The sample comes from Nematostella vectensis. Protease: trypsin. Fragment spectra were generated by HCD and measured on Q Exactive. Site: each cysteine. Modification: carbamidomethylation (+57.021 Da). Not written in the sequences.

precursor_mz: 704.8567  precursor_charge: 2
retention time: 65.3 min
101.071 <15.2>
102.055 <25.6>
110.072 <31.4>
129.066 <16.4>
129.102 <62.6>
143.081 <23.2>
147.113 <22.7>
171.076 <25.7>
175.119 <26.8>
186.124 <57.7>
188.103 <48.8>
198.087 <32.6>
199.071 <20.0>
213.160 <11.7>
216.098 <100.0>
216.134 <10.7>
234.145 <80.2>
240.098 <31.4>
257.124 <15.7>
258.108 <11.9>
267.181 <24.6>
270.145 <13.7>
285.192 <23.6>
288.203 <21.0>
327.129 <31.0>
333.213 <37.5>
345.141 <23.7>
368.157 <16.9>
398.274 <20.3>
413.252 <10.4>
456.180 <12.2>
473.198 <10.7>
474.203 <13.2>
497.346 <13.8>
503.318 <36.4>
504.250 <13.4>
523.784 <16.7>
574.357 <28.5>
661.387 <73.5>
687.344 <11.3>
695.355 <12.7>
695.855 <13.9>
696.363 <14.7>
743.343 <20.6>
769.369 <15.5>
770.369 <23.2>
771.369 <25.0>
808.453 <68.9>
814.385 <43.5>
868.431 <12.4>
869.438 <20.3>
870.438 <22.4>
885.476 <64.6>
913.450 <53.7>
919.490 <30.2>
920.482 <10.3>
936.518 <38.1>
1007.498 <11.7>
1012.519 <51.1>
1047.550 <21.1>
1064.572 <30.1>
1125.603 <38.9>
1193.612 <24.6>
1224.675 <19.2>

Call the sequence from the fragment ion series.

The precursor m/z of 704.8567 at charge 2+ translates to a neutral mass of 1407.699 Da.

The y series is read from the C-terminus and starts from water plus a proton (19.018):
y1 147.113: +128.095 = K
y2 234.145: +87.032 = S
y3 333.213: +99.068 = V
y5 503.318: +170.105 = maybe A + V, or G + L/I; order not shown
y6 574.357: +71.039 = A
y7 661.387: +87.030 = S
y8 808.453: +147.066 = F
y9 936.518: +128.065 = Q
y10 1064.572: +128.054 = Q
y11 1193.612: +129.040 = E
From the last y ion to the whole peptide (MH+): 215.09 = maybe N + T, or Q + S; order not shown

From a start of one proton (1.007), the b ions read from the N-terminal end:
b2 216.098: +215.091 = maybe N + T, or Q + S; order not shown
b3 345.141: +129.043 = E
b4 473.198: +128.057 = Q

So far the sequence reads <gap 215.091>EQQFSA<gap 170.105>VSK, with masses in place of the unread parts.

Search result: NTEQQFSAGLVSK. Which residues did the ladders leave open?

NT accounts for the 215.091 gap (calc. 215.091).
GL accounts for the 170.105 gap (calc. 170.106).
Total: 1407.699 Da calculated, 1407.699 Da from the precursor.

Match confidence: almost certain, 99%
Assigned peaks: 101.071 imm Q; 102.055 imm E; 129.066 int(AG); 129.102 y1-H2O; 147.113 y1; 188.103 a2; 198.087 b2-H2O; 199.071 b2-NH3; 213.160 int(LV); 216.098 b2; 216.134 y2-H2O; 234.145 y2; 240.098 int(EQ-H2O); 257.124 int(QQ); 258.108 int(EQ); 327.129 b3-H2O; 333.213 y3; 345.141 b3; 473.198 b4; 503.318 y5; 523.784 y10-H2O 2+; 574.357 y6; 661.387 y7; 695.855 precursor-H2O 2+; 696.363 precursor-H2O 2+ isotope; 808.453 y8; 919.490 y9-NH3; 936.518 y9; 1047.550 y10-NH3; 1064.572 y10; 1193.612 y11
Probably mixed in: GKVIVVAYANYGR [z=2] - 175.119 y1; 186.124 b2; 285.192 b3; 398.274 b4; 497.346 b5; 743.343 y6; 814.385 y7; 913.450 y8; 1012.519 y9; 1125.603 y10; 1224.675 y11